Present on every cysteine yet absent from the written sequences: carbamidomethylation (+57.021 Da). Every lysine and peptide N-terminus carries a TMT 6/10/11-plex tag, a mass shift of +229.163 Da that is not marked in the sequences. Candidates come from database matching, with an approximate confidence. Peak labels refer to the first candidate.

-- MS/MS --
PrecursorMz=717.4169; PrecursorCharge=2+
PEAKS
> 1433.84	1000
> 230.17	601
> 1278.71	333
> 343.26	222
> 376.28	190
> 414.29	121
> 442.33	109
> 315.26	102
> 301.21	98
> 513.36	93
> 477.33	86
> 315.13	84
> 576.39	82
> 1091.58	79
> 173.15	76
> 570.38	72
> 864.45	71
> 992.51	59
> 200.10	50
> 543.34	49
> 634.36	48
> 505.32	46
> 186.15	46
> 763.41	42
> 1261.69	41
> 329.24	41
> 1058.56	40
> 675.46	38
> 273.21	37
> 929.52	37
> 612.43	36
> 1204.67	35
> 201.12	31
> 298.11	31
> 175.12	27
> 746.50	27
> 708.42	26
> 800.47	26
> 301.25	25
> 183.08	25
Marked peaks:
y(1)+ +K	376.28
y(2)+ +E	505.32
y(3)+ +E	634.36
y(4)+ +E	763.41
y(5)+ +T	864.45
y(6)+ +Q	992.51
y(7)+ +V	1091.58
b(1)+ +L	343.26
b(2)+ +V	442.33
b(3)+ +Q	570.38
b(5)+ +TE	800.47
b(6)+ +E	929.52
b(7)+ +E	1058.56
a(1)+	315.26
parent-H2O++	708.42
parent+	1433.84
tag ion	230.17
Putative peptide: LVQTEEEK [0.99]
PTMs: only the fixed ones; Molecular formula: C57[13C]8H110N12[15N]2O21; Precursor error: +0.9 ppm; Explained intensity: 65%; Cleavages seen: 7 of 7; Protein match: ATP synthase gamma chain (atpG, Q0K5M6); Residues whose order the peaks leave open: none

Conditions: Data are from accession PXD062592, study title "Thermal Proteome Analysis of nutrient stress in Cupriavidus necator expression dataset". In terms of species, the sample is from Cupriavidus necator H16. Sample details: strain: H16; material: cells. Digestion was done with trypsin. Source instrument: Q Exactive. Fragments with a clear isotope pattern were recalculated as singly charged ions.